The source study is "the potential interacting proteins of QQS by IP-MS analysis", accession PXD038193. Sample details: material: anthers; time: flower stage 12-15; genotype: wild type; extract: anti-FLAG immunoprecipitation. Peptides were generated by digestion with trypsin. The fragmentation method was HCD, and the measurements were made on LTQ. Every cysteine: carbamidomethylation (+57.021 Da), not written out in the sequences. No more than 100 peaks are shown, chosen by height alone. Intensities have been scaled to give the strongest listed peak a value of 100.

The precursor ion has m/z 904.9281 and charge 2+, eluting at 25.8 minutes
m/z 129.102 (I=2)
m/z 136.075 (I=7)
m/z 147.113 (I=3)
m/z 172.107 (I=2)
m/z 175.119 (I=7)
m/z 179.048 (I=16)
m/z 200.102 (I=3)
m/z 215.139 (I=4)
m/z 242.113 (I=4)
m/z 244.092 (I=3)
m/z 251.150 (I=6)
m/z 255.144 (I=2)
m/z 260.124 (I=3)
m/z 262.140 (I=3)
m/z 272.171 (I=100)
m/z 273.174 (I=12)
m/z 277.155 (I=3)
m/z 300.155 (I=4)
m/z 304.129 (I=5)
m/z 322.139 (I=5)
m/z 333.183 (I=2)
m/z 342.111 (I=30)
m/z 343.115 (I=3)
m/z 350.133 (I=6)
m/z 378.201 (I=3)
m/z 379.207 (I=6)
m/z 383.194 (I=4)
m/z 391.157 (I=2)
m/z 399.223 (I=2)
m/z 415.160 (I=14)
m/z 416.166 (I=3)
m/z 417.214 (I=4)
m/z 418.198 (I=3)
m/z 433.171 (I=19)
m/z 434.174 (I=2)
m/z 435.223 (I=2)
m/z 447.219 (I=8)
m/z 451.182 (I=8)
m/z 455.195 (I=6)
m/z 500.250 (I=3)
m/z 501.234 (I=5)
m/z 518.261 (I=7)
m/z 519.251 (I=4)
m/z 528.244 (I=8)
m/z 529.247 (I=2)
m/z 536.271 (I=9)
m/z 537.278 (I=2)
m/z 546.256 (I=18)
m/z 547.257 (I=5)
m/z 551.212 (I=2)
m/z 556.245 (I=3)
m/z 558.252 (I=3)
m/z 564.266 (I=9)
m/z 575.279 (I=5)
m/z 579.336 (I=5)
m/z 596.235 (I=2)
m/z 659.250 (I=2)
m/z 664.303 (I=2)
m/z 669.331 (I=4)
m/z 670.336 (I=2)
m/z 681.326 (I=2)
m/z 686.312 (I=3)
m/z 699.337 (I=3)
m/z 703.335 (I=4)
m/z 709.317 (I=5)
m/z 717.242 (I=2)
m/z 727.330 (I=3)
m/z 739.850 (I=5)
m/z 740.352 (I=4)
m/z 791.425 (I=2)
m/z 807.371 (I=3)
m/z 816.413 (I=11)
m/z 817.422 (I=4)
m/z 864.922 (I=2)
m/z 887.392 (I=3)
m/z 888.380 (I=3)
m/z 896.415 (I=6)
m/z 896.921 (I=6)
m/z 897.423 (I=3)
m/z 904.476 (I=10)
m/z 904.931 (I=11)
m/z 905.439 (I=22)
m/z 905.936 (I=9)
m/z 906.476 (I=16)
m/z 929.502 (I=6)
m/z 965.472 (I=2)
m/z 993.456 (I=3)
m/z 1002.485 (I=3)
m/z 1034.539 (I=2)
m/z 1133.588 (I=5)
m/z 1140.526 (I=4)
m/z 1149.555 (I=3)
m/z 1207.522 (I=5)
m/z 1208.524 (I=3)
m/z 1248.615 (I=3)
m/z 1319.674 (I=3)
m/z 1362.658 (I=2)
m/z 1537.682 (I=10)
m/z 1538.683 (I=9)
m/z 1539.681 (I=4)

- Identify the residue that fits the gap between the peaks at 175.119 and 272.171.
  For a gap of 97.052, the match is proline (P), with residue mass 97.053.

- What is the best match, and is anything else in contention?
  1. TTGAPQNHWFGPAGDPR (0.99)

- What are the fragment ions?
  y1 175.12; y2 272.17; y7 669.33; y9 1002.49; y13++ 739.85; b3 260.12; b8 807.37; b9 993.46; b10 1140.53; b15 1537.68; y2-NH3 255.14; b3-H2O 242.11; p-NH3++ 896.42; p++ 904.93; int(AGD) 244.09; y2 isotope 273.17; y7 isotope 670.34; y13++ isotope 740.35; p-NH3++ isotope 896.92; p-NH3++ 2nd isotope 897.42; p++ isotope 905.44; p++ 2nd isotope 905.94; b15 isotope 1538.68; b15 2nd isotope 1539.68

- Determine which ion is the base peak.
  The ion y2 accounts for m/z 272.171: the last 2 residues (PR), charge 1+.

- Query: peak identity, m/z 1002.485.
  m/z 1002.485 corresponds to y9, i.e. the last 9 residues (WFGPAGDPR), charge 1+.

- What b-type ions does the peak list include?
  b3, b8, b9, b10 and b15.